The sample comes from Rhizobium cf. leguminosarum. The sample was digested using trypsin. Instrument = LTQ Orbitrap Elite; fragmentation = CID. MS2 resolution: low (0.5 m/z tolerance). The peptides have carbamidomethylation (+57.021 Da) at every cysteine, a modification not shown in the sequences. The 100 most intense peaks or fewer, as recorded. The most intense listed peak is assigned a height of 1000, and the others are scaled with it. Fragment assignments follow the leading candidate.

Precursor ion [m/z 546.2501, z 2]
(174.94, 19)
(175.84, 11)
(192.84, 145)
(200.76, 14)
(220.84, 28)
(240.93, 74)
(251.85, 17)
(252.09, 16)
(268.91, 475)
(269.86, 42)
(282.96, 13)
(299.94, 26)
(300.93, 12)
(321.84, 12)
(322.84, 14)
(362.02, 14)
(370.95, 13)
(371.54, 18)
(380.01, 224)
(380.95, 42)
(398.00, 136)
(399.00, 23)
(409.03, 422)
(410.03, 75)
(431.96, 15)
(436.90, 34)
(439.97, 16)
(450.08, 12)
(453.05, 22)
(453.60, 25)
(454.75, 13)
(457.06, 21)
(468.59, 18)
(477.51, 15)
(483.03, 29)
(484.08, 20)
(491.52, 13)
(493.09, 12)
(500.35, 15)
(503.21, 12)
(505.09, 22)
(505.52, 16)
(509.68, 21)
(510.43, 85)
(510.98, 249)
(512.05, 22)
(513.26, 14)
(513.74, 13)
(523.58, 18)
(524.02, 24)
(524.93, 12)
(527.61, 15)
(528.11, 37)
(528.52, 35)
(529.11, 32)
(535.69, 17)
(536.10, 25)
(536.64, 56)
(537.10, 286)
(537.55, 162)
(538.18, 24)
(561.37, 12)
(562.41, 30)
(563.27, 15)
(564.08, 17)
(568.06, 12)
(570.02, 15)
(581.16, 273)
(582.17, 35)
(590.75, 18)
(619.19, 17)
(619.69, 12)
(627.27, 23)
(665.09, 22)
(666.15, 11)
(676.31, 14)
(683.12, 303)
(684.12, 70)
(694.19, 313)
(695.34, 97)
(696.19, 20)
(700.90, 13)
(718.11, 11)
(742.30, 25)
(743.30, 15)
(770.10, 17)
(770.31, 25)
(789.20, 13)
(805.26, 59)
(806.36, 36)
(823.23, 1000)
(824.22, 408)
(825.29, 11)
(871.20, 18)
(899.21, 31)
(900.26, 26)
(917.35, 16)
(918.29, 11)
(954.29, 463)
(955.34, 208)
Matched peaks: y3 +SFR = 409.03; y4 +D = 524.02; y5 +G = 581.16; y6 +I = 694.19; y7 +E = 823.23; y8 +M = 954.29; b2 +HM = 268.91; b3 +E = 398.00; b4 +I = 510.98; b6 +GD = 683.12; b7 +S = 770.31; y7-18 = 805.26; b3-18 = 380.01; b6-18 = 665.09; b8-18 = 899.21; a2 = 240.93; prec-18^2+ = 537.10; b3 isotope = 399.00; y3 isotope = 410.03; b4 isotope = 512.05; y5 isotope = 582.17; b6-18 isotope = 666.15; b6 isotope = 684.12; y6 isotope = 695.34; y7-18 isotope = 806.36; y7 isotope = 824.22; y8 isotope = 955.34
Suggested sequence: HMEIGDSFR
Confidence: 0.99
Runners-up: n/a
PTMs: none
Molecular formula: C46H70N14O15S
Calculated monoisotopic mass: 1090.4866 Da
Precursor mass error: -0.9 ppm
Explained intensity: 76%
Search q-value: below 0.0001
Observed mass: 1090.486 Da
Residues the ladder does not order: F8-R9